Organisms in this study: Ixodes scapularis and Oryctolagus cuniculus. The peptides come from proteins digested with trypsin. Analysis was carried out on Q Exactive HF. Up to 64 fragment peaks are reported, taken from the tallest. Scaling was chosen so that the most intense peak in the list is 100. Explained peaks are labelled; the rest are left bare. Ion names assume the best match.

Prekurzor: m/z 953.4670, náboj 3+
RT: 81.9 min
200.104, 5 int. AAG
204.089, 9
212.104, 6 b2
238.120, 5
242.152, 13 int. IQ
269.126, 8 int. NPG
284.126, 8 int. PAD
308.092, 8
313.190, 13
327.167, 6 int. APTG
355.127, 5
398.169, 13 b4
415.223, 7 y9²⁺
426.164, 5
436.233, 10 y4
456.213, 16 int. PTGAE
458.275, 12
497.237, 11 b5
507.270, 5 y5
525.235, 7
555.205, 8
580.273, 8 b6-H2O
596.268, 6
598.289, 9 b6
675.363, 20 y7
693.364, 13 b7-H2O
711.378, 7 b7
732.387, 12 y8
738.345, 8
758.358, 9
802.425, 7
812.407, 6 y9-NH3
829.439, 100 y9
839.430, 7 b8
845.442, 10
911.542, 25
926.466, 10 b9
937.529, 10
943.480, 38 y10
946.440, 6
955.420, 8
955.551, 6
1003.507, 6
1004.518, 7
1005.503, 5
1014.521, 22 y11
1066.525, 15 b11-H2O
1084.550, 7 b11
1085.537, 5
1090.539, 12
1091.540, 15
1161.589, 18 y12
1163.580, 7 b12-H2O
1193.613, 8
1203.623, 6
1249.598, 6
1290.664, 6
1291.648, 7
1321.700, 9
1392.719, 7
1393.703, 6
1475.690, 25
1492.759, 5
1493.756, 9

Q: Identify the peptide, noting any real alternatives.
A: NPADVTIQSSAPTGAESAFANPGPAAGGFR [99%]

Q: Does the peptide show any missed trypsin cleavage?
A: No.